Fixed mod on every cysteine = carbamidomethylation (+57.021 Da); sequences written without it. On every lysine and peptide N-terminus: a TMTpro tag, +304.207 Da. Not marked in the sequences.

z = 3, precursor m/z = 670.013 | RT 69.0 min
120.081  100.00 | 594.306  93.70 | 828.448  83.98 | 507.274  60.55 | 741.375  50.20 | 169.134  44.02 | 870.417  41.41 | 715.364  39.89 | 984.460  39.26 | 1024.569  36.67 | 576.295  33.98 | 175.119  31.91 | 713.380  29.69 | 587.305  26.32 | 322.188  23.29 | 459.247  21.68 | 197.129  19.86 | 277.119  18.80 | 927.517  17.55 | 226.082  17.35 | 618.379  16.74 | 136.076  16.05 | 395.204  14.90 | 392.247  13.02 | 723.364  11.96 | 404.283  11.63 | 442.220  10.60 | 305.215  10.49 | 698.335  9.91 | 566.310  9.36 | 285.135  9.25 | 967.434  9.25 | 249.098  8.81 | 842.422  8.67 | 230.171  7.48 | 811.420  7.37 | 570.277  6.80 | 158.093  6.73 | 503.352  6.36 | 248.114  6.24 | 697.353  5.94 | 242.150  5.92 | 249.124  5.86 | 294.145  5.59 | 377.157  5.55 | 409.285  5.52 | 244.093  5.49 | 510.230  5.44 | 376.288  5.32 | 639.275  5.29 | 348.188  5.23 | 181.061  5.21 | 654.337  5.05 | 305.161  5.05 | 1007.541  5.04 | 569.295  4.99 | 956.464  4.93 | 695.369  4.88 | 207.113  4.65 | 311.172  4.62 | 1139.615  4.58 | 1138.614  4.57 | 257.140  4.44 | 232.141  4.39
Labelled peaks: 120.081: imm F; 594.306: b3; 828.448: y6; 507.274: b2; 741.375: b4; 169.134: PV-CO internal; 870.417: b5; 715.364: y5; 984.460: b6; 1024.569: y8; 576.295: b3-H2O; 175.119: y1; 713.380: a4; 587.305: y4; 322.188: y2; 459.247: y3; 197.129: PV internal; 277.119: FE internal; 927.517: y7; 226.082: EN-H2O internal; 392.247: b1; 723.364: b4-H2O; 442.220: y3-NH3; 305.215: intact tag; 698.335: y5-NH3; 566.310: a3; 285.135: HF internal; 967.434: b6-NH3; 842.422: a5; 811.420: y6-NH3; 570.277: y4-NH3; 158.093: y1-NH3; 242.150: LQ internal; 249.124: FE-CO internal; 244.093: EN internal; 305.161: y2-NH3; 1007.541: y8-NH3; 569.295: y4-H2O; 956.464: a6; 311.172: NPV internal; 1139.615: y9 M+1; 1138.614: y9; 257.140: HF-CO internal
Match: SDSFENPVLQQHFR - 0.99
Modified residues: only the fixed ones
Molecular formula: C83[13C]7H135N23[15N]2O27
Matched intensity: 86%
Backbone bonds with an ion: 13 of 13
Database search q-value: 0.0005
Source protein: X-ray repair cross-complementing protein 6 (Xrcc6, P23475)
Protein positions: 473-486
Taxon: Mus musculus
Residues whose order the peaks leave open: none

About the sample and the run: Sampled organism(s): Mus musculus. Sample details: run type: fraction series; material: leukemia cells from xenograft; health: CRLF2-rearranged Ph-like B-cell acute lymphoblastic leukemia; treatment: ruxolitinib in vivo; extract: TiO2 phosphopeptide enrichment; mixed channels: ruxolitinib 0, 3, 7, 28, 56 days in two xenograft models; fraction: 10. The peptides come from proteins digested with trypsin. How were the spectra acquired? On Q Exactive HF, using HCD.